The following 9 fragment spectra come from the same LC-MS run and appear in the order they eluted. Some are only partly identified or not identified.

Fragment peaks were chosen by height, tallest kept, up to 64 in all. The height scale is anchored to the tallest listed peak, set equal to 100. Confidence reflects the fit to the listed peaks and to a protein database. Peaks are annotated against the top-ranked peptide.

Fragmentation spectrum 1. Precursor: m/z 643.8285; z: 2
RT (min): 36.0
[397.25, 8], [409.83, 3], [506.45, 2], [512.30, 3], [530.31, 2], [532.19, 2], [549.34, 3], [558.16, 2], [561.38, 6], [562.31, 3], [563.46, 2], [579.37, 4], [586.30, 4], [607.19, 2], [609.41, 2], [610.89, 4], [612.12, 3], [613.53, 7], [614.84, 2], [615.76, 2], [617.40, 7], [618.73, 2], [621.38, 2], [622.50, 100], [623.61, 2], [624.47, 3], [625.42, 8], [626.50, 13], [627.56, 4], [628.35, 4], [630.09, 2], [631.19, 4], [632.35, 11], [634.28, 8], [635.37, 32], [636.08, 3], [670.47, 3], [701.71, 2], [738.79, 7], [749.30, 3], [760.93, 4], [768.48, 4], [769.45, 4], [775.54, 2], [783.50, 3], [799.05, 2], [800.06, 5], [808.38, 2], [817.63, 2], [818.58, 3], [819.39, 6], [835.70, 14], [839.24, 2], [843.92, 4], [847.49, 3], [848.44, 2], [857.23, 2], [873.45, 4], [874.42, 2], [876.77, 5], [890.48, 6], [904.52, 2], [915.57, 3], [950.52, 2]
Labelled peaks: y3+ = 397.25 | y4+ = 512.30 | y5+ = 625.42 | y8+ = 950.52 | b4+ = 549.34 | b6+ = 775.54 | b7+ = 890.48 | b4-NH3+ = 532.19 | b7-NH3+ = 873.45 | b7-NH3+ iso1 = 874.42
Peptide call: [Carbamyl]-HRPDLIDYSK (0.85)
Elemental formula: C56H87N17O18 | Share of listed intensity explained: 10% | Stretches of unproven order: H1-R2, P3-D4, Y8-K10

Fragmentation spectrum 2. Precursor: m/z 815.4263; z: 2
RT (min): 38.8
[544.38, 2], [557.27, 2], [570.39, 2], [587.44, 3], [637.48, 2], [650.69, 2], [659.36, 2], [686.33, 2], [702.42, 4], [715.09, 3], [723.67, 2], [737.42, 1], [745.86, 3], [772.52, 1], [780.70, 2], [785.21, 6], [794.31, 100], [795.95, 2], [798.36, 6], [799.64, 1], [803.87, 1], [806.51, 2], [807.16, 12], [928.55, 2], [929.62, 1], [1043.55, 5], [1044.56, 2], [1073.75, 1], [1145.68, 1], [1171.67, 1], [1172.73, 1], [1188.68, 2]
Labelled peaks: y4+ = 587.44 | y5+ = 702.42 | b8+ = 928.55 | b9+ = 1043.55 | b8+ iso1 = 929.62 | b9+ iso1 = 1044.56
Peptide call: IAEKDEEIDQLK[Carbamyl]R (0.85)
Elemental formula: C68H116N20O26 | Share of listed intensity explained: 10% | Stretches of unproven order: I1-I8, Q10-R13

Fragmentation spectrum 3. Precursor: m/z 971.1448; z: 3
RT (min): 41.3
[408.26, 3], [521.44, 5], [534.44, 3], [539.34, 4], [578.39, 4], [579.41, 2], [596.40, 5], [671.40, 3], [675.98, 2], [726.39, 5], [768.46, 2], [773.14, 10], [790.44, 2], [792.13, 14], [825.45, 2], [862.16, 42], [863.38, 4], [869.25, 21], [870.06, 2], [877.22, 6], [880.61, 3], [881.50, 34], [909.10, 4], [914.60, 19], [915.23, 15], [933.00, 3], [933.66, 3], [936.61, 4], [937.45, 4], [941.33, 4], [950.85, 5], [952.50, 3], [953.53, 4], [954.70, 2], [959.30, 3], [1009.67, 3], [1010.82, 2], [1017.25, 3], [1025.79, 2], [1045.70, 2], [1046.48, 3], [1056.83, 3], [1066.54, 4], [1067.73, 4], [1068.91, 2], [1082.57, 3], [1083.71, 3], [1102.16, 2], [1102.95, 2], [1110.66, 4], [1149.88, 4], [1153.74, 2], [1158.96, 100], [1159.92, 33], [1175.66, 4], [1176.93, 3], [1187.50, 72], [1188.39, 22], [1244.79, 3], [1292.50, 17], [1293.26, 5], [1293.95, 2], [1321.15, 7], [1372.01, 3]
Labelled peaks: y7+ = 671.40 | y8+ = 768.46 | y9+ = 825.45 | y11+ = 1009.67 | y12+ = 1066.54 | y16++ = 726.39 | y19++ = 869.25 | y21++ = 933.00 | y23++ = 1017.25 | y24++ = 1045.70 | y26++ = 1158.96 | y26+++ = 773.14 | y27++ = 1187.50 | y27+++ = 792.13 | y29++ = 1292.50 | y29+++ = 862.16 | b6+ = 539.34 | b7+ = 596.40 | b14+ = 1175.66 | b5-H2O+ = 408.26 | b7-H2O+ = 578.39 | b21-H2O++ or y31+++ = 914.60 | b7-H2O+ iso1 = 579.41 | y11+ iso1 = 1010.82
Peptide call: GLTGPIGP[Oxidation]P[Oxidation]GPAGAP[Oxidation]GDKGEAGPSGPP[Oxidation]GPTGAR (0.30); alternatively GLTGPIGPP[Oxidation]GP[Oxidation]AGAP[Oxidation]GDKGEAGPSGPP[Oxidation]GPTGAR (0.05)
Localization is not certain.

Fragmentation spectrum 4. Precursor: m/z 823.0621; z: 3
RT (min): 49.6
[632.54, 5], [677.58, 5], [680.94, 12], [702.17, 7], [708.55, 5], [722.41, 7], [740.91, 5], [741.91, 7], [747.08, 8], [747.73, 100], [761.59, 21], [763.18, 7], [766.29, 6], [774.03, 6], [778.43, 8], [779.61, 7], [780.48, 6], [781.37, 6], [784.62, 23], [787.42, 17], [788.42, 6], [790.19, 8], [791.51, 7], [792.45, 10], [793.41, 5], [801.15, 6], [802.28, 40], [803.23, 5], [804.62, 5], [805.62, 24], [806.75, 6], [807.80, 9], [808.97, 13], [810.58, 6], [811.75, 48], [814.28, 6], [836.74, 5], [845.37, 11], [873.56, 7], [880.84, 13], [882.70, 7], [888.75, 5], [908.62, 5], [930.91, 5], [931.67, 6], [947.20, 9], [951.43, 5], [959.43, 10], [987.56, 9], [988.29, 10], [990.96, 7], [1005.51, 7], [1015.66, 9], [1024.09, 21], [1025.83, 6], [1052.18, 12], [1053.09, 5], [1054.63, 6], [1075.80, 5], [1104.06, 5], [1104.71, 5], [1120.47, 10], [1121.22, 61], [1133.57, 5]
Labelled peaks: y14++ = 808.97 | y17++ = 987.56 | y18++ = 1052.18 | y19++ = 1120.47 | y19+++ = 747.73 | b6+ = 722.41 | b16++ = 947.20 | y20+++ or b13++ = 790.19
Peptide call: VQHELDEAEERAD[Carbamidomethyl]IAESQVNK (0.10); alternatively VQHELDEAEE[Carbamidomethyl]RADIAESQVNK (0.10); alternatively VQHELDEAE[Carbamidomethyl]ERADIAESQVNK (0.05); alternatively VQHELDEAEERADIAE[Carbamidomethyl]SQVNK (0.05)
Localization is not certain.

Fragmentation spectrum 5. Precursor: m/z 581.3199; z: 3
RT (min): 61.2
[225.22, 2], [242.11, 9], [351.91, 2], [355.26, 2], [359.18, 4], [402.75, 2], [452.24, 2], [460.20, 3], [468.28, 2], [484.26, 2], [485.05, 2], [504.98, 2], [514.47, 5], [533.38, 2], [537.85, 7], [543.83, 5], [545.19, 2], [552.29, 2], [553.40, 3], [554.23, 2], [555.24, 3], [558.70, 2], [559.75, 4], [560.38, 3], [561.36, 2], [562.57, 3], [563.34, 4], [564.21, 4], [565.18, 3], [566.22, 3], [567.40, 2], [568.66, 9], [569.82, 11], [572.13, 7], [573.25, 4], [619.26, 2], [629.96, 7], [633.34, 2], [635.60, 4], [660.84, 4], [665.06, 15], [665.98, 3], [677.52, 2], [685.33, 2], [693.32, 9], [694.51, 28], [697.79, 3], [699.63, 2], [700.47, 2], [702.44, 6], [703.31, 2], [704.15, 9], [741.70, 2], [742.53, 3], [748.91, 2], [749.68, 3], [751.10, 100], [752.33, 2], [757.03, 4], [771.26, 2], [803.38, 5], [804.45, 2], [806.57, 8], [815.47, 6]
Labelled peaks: y3+ = 460.20 | y7++ = 452.24 | y10++ = 629.96 | y11++ = 694.51 | y12++ = 751.10 | b2+ = 242.11 | b6-H2O+ = 693.32
Peptide call: IQLELNQVKSEID[Carbamidomethyl]R (0.40); alternatively IQLELNQVK[Carbamidomethyl]SEIDR (0.30)
Localization is not certain.

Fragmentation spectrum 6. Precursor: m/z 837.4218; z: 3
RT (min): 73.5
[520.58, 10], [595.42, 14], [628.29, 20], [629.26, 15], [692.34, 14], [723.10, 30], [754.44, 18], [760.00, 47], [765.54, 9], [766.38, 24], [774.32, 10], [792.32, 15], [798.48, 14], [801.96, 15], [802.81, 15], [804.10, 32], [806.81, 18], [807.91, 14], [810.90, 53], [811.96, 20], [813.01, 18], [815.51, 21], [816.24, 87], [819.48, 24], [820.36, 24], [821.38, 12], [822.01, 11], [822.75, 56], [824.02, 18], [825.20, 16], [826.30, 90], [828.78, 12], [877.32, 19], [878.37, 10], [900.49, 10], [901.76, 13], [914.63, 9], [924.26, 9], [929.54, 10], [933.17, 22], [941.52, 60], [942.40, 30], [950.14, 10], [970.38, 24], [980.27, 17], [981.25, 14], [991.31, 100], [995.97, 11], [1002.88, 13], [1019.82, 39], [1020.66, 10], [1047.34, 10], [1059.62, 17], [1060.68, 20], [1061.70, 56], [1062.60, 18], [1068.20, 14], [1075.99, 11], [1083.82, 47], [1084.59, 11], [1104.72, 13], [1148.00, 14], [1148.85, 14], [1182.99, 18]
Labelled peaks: y13++ = 820.36 | y15++ = 941.52 | y16++ = 991.31 | y17++ = 1083.82 | y17+++ = 723.10 | y18++ = 1148.00 | y19+++ = 804.10 | b16++ = 980.27 | b17++ = 1061.70
Peptide call: TNEK[Carbamidomethyl]VELQELNDRFANYIEK (0.50); alternatively TNE[Carbamidomethyl]KVELQELNDRFANYIEK (0.10)
Localization is not certain.

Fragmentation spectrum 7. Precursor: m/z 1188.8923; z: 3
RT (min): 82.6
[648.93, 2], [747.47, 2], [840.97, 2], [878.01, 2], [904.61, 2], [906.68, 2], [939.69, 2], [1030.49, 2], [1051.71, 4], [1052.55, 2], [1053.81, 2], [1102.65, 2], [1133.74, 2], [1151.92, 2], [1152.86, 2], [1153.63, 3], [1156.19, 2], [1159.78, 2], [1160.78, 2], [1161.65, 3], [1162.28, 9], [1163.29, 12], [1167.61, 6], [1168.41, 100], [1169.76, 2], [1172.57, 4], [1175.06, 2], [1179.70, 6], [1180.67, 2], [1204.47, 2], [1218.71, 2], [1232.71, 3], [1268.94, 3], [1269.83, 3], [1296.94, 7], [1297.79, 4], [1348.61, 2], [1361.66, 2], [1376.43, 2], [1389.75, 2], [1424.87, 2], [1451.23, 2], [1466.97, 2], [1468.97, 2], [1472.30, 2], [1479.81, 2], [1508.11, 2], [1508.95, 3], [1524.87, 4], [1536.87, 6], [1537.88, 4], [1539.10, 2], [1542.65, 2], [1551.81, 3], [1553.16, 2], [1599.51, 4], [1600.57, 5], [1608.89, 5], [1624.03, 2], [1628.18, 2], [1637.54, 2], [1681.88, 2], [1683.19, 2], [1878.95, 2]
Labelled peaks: -
Peptide call: unidentified

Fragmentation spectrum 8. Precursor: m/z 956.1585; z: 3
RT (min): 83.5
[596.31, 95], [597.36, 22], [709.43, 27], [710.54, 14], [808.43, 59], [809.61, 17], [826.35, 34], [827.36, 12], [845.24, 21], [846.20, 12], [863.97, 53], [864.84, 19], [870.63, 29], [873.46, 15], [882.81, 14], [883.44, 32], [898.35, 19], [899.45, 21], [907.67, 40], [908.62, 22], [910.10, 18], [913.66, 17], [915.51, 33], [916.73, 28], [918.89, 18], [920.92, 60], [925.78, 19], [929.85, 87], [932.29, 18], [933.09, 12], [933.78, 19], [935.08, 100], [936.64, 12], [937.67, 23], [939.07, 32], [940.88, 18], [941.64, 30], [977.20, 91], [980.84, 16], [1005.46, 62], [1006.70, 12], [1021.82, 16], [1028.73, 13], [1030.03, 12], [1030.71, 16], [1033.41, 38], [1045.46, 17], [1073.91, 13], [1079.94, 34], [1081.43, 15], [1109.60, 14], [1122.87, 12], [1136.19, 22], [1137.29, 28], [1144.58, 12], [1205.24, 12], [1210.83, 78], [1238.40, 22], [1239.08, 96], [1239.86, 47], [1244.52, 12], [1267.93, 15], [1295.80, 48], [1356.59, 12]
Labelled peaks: y6+ = 596.31 | y7+ = 709.43 | y8+ = 808.43 | y9+ = 907.67 | y16++ = 870.63 | y19++ = 1033.41 | y22++ = 1239.08 | y22+++ = 826.35 | b8+ = 915.51 | b15++ = 873.46 | b17++ = 980.84 | b18++ = 1030.03 | b19++ = 1079.94 | b20++ = 1136.19 | b10-H2O+ = 1109.60 | y6+ iso1 = 597.36 | y7+ iso1 = 710.54 | y8+ iso1 = 809.61 | y9+ iso1 = 908.62
Peptide call: GYLGPE[Carbamidomethyl]QLPDC[Carbamidomethyl]LKGC[Carbamidomethyl]DVVVIPAGVPR (0.20); alternatively [Carbamidomethyl]-GYLGPEQLPDC[Carbamidomethyl]LKGC[Carbamidomethyl]DVVVIPAGVPR (0.10)
Localization is not certain.

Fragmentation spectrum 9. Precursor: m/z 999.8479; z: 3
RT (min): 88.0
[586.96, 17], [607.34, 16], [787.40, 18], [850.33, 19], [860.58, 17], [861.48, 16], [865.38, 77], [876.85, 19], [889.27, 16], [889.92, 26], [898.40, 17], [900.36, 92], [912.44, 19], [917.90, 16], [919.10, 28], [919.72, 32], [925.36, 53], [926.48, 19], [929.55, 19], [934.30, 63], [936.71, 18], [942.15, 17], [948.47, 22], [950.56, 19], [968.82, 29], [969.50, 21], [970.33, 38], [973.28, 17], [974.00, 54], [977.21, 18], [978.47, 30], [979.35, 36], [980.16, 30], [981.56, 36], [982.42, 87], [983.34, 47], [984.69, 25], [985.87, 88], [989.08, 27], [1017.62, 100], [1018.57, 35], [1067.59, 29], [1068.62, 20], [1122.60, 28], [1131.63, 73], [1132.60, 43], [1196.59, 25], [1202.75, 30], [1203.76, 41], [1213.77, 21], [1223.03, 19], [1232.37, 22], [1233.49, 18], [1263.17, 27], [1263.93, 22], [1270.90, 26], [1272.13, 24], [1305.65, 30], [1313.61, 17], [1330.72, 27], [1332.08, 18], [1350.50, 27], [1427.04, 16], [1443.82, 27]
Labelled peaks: y6+ = 607.34 | y10+ = 1017.62 | y11+ = 1131.63 | y12+ = 1202.75 | y13+ = 1330.72 | y14+ = 1443.82 | y17++ = 900.36 | y24++ = 1263.17 | y26+++ = 919.10 | b16++ = 898.40 | b17++ = 934.30 | b22++ = 1196.59 | b24++ = 1305.65 | b12+ or y25++ = 1313.61 | y10+ iso1 = 1018.57 | y11+ iso1 = 1132.60
Peptide call: KDQTPGK[Carbamyl]GTLEDQIIQANPALEAFGNAK (0.20); alternatively K[Carbamyl]DQTPGKGTLEDQIIQANPALEAFGNAK (0.10)
Localization is not certain.

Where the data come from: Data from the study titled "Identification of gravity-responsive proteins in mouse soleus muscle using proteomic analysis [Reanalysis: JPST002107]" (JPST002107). The sample analysed here came from Mus musculus. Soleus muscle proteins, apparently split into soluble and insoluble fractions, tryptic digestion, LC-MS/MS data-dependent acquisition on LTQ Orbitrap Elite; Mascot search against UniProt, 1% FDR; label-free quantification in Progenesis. Sample conditions: strain: C57BL/6J; material: soleus muscle; treatment: hindlimb unloading. Enzymatic digestion was performed using trypsin. The peptides were measured on LTQ Orbitrap Elite. Fragment m/z values are accurate only to about 0.5.